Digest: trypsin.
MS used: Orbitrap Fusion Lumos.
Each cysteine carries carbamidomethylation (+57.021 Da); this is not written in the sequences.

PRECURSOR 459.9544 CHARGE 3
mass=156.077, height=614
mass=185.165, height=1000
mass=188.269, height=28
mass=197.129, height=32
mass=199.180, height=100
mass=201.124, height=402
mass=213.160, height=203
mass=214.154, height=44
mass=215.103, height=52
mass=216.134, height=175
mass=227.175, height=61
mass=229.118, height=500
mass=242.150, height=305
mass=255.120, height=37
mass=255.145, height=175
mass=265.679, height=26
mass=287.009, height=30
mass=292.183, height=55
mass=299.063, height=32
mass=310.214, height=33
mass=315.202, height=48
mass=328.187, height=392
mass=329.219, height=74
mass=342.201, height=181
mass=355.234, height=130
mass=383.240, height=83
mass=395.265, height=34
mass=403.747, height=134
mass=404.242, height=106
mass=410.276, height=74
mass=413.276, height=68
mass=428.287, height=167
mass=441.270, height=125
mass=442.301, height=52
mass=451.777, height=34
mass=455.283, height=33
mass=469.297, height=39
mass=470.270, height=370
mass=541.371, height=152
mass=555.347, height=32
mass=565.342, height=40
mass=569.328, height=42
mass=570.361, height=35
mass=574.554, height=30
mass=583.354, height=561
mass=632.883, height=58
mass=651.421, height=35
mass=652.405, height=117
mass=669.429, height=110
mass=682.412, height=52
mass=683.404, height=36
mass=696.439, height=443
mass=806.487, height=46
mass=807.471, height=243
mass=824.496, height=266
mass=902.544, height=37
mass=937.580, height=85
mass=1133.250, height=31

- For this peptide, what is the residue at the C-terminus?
  Residue: histidine (H).

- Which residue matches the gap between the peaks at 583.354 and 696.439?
  A residue mass of 113.084, that of leucine or isoleucine (L/I), matches the observed gap of 113.085.

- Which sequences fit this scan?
  LVDLIQIISKVH, probability 0.99

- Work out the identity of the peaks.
  * 185.165 = a2
* 156.077 = y1
* 583.354 = y5
* 229.118 = int DL
* 696.439 = y6
* 201.124 = int IS
* 328.187 = b3
* 470.270 = y4
* 242.150 = int IQ
* 824.496 = y7
* 807.471 = y7-NH3
* 213.160 = b2
* 342.201 = int DLI
* 255.145 = y2
* 216.134 = int SK
* 428.287 = int ISKV
* 403.747 = y7-H2O++
* 355.234 = int LIQ
* 441.270 = b4
* 404.242 = y7-NH3++
* 199.180 = int LI-CO
* 937.580 = y8
* 383.240 = y3
* 329.219 = int ISK
* 413.276 = a4
* 227.175 = int LI
* 632.883 = y11++
* 292.183 = y5++
* 215.103 = int VD
* 682.412 = b6
* 442.301 = int IISK
* 315.202 = int SKV
* 806.487 = y7-H2O
* 214.154 = int IQ-CO
* 565.342 = y5-H2O
* 469.297 = y8++

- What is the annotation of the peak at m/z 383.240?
  Identity of m/z 383.240: y3 - the last 3 residues (KVH), charge 1+.

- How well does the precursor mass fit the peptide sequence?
  theoretical_mz=459.9537; error=+1.6 ppm.

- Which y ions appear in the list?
  y1, y2, y3, y4, y5, y6, y7, y8 and y11.

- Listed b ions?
  b2, b3, b4 and b6.